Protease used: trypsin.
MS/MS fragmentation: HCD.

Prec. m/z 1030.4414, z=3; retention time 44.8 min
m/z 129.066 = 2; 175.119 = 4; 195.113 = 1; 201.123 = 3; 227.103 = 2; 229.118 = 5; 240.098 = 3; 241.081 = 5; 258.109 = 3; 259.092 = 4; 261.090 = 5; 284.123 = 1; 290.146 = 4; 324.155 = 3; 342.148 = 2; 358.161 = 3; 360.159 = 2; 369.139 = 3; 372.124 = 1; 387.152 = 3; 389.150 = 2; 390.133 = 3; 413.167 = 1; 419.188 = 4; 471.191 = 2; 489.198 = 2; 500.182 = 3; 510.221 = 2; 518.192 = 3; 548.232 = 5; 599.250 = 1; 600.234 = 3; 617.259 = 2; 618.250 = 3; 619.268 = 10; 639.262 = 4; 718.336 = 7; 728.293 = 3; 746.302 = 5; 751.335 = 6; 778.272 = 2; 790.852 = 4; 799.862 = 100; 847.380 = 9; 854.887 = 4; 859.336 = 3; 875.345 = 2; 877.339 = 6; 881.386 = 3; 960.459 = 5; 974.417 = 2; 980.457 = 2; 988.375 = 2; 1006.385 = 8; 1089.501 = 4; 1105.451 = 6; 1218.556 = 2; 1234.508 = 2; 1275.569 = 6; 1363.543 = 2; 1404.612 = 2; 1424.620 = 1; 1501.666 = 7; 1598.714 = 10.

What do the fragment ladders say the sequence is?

The precursor ion (m/z 1030.4414, charge 3+) has a neutral mass of 3088.302 Da.

y-ion series, C-terminus onward, starting at 19.018 (water plus a proton):
y1 175.119: +156.101 = R
y2 290.146: +115.027 = D
y3 419.188: +129.042 = E
y4 548.232: +129.044 = E
y5 619.268: +71.036 = A
y6 718.336: +99.068 = V
y7 847.380: +129.044 = E
y8 960.459: +113.079 = L/I
y9 1089.501: +129.042 = E
y10 1218.556: +129.055 = E
y11 1275.569: +57.013 = G
y12 1404.612: +129.043 = E
y13 1501.666: +97.054 = P
y14 1598.714: +97.048 = P
MH+ - last y ion: 1490.60 = a gap that this step does not resolve

b series (read from the N-terminus; start 1.007, a proton):
b2 229.118: +228.111 = maybe D + L/I, or E + V, or M + P; order not shown
b3 360.159: +131.041 = M
b4 489.198: +129.039 = E
b5 618.250: +129.052 = E
b6 746.302: +128.052 = Q
b7 877.339: +131.037 = M
b8 1006.385: +129.046 = E
b9 1105.451: +99.066 = V
b10 1234.508: +129.057 = E
b11 1363.543: +129.035 = E

Given the precursor mass, the b ion at 1363.543 and the y ion at 1598.714 break bonds that are 128.06 apart: Q

Combined: [gap 228.111]MEEQMEVEEQPPEGEELEVAEEDR. These steps give only the mass of each gap. Leu and Ile weigh the same, so both are written L.

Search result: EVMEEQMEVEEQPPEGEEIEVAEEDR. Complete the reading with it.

228.111 Da is EV, whose residues add up to 228.111.
The peptide's calculated mass is 3088.301 Da.

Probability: 99%
Matched peaks: 175.119 y1; 195.113 internal-PP; 201.123 a2; 227.103 internal-PE; 229.118 b2; 240.098 internal-EQ-H2O; 241.081 internal-EE-H2O; 258.109 internal-EQ; 259.092 internal-EE; 261.090 internal-ME; 284.123 internal-PEG; 290.146 y2; 324.155 internal-PPE; 342.148 b3-H2O; 358.161 internal-EVE; 360.159 b3; 369.139 internal-EEQ-H2O; 372.124 internal-MEE-H2O; 387.152 internal-EEQ; 389.150 internal-EQM; 390.133 internal-MEE; 413.167 internal-PEGE; 419.188 y3; 471.191 b4-H2O; 489.198 b4; 510.221 internal-PPEGE; 518.192 internal-MEEQ; 548.232 y4; 600.234 b5-H2O; 618.250 b5; 619.268 y5; 639.262 internal-PPEGEE; 718.336 y6; 728.293 b6-H2O; 746.302 b6; 751.335 y13^2+; 790.852 y14-H2O^2+; 799.862 y14^2+; 847.380 y7; 854.887 y15-H2O^2+; 859.336 b7-H2O; 877.339 b7; 960.459 y8; 988.375 b8-H2O; 1006.385 b8; 1089.501 y9; 1105.451 b9; 1218.556 y10; 1234.508 b10; 1275.569 y11; 1363.543 b11; 1404.612 y12; 1501.666 y13; 1598.714 y14